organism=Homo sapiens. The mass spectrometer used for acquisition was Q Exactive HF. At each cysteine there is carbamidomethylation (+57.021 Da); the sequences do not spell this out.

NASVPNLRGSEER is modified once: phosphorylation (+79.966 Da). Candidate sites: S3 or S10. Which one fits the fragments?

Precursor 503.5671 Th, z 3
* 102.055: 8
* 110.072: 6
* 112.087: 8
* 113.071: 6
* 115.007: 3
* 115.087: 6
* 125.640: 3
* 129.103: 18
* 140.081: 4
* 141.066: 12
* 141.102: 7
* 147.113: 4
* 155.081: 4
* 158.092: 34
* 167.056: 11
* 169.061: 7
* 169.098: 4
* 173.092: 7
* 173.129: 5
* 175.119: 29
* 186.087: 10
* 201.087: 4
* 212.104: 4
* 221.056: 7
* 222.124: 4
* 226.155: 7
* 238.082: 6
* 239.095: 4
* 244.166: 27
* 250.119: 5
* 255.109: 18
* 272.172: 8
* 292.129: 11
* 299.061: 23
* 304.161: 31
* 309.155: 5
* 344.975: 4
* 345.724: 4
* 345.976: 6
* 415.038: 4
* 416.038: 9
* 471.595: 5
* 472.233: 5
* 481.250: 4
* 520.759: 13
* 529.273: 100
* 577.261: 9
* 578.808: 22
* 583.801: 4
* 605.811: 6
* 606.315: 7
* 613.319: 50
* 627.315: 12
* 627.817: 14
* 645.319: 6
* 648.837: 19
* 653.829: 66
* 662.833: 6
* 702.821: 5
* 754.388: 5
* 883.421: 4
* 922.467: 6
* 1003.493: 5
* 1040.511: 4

Placement on S3 fits y(9)^2+ at 529.273, y(5) at 577.261 and y(10)^2+ at 578.808; placement on S10 does not. So it is S3: NAS(ph)VPNLRGSEER.

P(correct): 0.99
Annotated peaks:
- Imm-E, 102.055
- Imm-R-NH3, 112.087
- a(2), 158.092
- b(2)-NH3, 169.061
- y(1), 175.119
- b(2), 186.087
- int PN, 212.104
- b(3)-H3PO4, 255.109
- y(2), 304.161
- y(8)-NH3^2+, 472.233
- y(9)-NH3^2+, 520.759
- y(9)^2+, 529.273
- y(5), 577.261
- y(10)^2+, 578.808
- y(11)-H3PO4^2+, 613.319
- y(12)-H3PO4^2+, 648.837
- y(9)-NH3, 1040.511